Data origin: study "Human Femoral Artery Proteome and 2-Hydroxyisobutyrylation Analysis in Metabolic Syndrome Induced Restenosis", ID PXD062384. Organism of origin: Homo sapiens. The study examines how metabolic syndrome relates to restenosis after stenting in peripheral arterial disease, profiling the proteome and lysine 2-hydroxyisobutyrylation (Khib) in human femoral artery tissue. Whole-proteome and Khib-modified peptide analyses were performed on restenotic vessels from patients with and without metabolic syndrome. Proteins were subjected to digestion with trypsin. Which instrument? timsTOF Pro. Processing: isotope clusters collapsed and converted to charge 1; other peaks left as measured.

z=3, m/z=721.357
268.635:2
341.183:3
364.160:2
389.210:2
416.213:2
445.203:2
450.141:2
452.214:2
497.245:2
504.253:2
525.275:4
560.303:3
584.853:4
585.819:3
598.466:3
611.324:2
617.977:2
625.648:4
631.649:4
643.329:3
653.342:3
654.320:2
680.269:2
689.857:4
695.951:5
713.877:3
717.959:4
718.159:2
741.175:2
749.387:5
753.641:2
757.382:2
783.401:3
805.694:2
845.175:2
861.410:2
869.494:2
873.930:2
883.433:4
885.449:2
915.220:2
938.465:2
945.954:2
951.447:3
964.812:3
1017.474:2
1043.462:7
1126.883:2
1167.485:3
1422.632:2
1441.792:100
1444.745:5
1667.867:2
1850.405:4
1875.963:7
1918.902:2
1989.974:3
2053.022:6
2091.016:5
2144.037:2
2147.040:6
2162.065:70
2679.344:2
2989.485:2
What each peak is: y5+ at 525.275; y6+ at 653.342; y8+ at 883.433; y9+ at 1043.462; y15++ at 873.930; y17+ at 1989.974; y18+ at 2091.016; b4+ at 416.213; b7+ at 749.387; b10++ at 560.303; b17+ at 1918.902; b8-NH3+ at 861.410; b17-NH3++ at 951.447; prec+ at 2162.065
Leading candidate: ATDKSFVEKLC[Carbamidomethyl]TEQGSHPK
Posterior probability: 90%
Mods: carbamidomethylation on C11 | Elemental formula: C92H148N26O32S | Theoretical neutral mass: 2161.0474 Da | Bond coverage: 9 of 18 | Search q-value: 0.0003 | Source protein: Myosin-11 (MYH11, P35749) | Taxon: Homo sapiens | Neutral mass: 2161.049 Da